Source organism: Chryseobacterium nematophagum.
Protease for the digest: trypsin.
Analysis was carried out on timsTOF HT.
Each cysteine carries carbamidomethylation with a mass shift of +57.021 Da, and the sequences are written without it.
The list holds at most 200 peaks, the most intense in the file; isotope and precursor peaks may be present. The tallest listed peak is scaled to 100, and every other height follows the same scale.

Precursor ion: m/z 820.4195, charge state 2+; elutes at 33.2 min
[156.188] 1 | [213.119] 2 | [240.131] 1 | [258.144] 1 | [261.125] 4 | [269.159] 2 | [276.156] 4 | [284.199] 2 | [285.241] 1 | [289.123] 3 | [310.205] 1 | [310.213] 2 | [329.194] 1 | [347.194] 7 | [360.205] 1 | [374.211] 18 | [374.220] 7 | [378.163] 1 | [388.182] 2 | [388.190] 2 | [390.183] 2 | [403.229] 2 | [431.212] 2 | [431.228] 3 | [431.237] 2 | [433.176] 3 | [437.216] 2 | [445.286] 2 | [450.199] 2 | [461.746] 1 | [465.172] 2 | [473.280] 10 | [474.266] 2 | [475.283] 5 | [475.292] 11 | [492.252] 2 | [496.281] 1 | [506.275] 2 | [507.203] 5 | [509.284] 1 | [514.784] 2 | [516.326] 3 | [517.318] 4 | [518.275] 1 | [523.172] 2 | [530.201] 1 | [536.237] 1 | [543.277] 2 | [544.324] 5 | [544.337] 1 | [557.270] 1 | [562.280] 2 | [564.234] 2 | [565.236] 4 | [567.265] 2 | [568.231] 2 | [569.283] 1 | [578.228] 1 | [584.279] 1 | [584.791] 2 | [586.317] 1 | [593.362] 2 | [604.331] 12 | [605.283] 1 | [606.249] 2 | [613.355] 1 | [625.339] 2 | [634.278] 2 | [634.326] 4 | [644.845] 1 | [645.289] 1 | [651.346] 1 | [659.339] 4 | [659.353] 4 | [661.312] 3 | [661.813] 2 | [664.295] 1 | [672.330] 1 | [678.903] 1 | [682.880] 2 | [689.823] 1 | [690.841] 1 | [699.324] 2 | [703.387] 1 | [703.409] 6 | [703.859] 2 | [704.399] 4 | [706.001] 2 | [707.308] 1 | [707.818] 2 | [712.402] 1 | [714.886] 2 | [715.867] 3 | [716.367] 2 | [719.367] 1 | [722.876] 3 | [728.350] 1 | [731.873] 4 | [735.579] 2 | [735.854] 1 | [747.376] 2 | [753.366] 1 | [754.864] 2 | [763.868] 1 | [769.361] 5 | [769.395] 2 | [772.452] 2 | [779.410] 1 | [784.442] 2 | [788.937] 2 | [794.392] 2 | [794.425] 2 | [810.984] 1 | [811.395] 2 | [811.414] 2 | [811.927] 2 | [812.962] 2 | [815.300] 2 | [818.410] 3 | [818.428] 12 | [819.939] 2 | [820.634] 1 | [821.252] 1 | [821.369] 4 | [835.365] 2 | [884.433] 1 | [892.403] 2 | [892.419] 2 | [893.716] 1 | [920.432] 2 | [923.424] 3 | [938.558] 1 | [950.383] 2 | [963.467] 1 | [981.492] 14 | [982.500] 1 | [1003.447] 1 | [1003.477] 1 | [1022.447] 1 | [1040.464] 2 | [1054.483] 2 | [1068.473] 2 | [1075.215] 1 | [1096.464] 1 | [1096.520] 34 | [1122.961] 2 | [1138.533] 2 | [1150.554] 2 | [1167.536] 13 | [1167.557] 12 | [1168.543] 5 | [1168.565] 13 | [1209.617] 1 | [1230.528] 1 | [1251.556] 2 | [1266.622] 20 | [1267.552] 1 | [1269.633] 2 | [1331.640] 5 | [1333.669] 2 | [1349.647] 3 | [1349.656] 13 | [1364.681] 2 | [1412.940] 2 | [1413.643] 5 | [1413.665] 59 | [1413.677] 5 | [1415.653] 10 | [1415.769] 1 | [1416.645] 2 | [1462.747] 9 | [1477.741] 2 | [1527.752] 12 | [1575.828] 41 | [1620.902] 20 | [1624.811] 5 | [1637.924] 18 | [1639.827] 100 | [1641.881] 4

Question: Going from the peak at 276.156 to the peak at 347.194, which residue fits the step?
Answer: Between the peaks lies a gap of 71.038, matching alanine (A), for which the residue mass is 71.037.

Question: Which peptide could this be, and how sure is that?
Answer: LLM[Oxidation]VADYDVEKAEK (confident)

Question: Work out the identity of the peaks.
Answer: 258.144 [y2-H2O] | 276.156 [y2] | 310.213 [b3-CH4SO] | 347.194 [y3] | 374.211 [b3] | 431.237 [internal-LM[Oxidation]VA] | 433.176 [internal-M[Oxidation]VAD] | 445.286 [a4] | 473.280 [b4] | 475.292 [y4] | 516.326 [a5] | 544.324 [b5] | 584.279 [y10++] | 586.317 [y5-H2O] | 604.331 [y5] | 659.339 [b6] | 731.873 [y13-CH4SO++] | 754.864 [y13-H2O++] | 763.868 [y13++] | 811.414 [precursor-H2O++] | 818.428 [y7] | 981.492 [y8] | 982.500 [y8 iso1] | 1096.520 [y9] | 1167.557 [y10] | 1168.565 [y10 iso1] | 1266.622 [y11] | 1349.656 [y12-CH4SO] | 1364.681 [b12] | 1413.665 [y12] | 1462.747 [y13-CH4SO] | 1639.827 [precursor]

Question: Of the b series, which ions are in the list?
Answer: b3, b4, b5, b6 and b12.

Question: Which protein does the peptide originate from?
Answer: ATP-dependent Clp protease ATP-binding subunit ClpX (clpX, A0A3M7TB97), residues 159 to 172.

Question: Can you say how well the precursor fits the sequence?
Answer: The calculated m/z is 820.4160, so the error is +4.2 ppm.

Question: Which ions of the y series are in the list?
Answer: y2, y3, y4, y5, y7, y8, y9, y10, y11, y12 and y13.